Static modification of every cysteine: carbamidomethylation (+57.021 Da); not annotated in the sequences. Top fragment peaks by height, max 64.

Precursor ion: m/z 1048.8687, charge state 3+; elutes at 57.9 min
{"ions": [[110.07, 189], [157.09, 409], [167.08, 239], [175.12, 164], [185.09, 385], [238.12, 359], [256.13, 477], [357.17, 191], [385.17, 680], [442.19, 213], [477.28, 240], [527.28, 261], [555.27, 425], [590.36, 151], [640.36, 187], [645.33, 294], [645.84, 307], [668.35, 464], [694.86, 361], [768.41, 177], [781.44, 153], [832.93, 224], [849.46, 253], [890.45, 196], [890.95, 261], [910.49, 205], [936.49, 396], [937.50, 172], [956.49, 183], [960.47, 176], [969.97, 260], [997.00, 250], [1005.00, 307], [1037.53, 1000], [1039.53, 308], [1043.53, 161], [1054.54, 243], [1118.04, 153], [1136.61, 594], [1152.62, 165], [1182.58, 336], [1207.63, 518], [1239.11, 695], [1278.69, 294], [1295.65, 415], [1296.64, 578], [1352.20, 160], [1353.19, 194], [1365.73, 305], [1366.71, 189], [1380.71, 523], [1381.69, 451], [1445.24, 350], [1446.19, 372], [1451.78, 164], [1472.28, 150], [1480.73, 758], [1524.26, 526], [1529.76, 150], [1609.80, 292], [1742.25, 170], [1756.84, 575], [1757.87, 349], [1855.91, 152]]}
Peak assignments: 1037.53 -> y9, 1480.73 -> y14, 1239.11 -> y22++, 385.17 -> b4, 1136.61 -> y10, 1756.84 -> y16, 1524.26 -> y28++, 1380.71 -> y25++, 1207.63 -> y11, 256.13 -> b3, 668.35 -> b7, 555.27 -> b6, 1295.65 -> y23++, 157.09 -> a2, 936.49 -> y8, 185.09 -> b2, 694.86 -> b13++, 238.12 -> b3-H2O, 1445.24 -> y26++, 1182.58 -> y21++, 1039.53 -> b10, 1005.00 -> b19++, 645.84 -> b12++ M+1, 1365.73 -> y13, 645.33 -> b12++, 1278.69 -> y12, 1609.80 -> y15, 890.95 -> b16++ M+1, 527.28 -> a6, 849.46 -> y7, 997.00 -> y18++, 1054.54 -> b20++, 477.28 -> y4, 167.08 -> b2-H2O, 832.93 -> b15++, 442.19 -> b5, 910.49 -> b9, 890.45 -> b16++, 357.17 -> a4, 110.07 -> H immonium, 640.36 -> a7, 768.41 -> b14++, 960.47 -> b18-H2O++, 1152.62 -> b11, 175.12 -> y1, 1352.20 -> y24++, 781.44 -> b8, 1118.04 -> y20++, 1855.91 -> y17, 590.36 -> y5
Best hit: PSAEGLLLEELHVFEDSAAVTSMQISSKR
Confidence: 99%
Precursor mass error: +1.1 ppm | Bond coverage: 25 of 28 | Source protein: Semaphorin-3B (SEMA3B, Q13214) | Protein positions: 469-497 | Organism: Homo sapiens | Measured neutral mass: 3143.584 Da | Stretches of unproven order: M23-Q24, S26-K28

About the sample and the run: Sample: Homo sapiens. Protein digestion was performed with trypsin. Spectra were acquired by HCD fragmentation.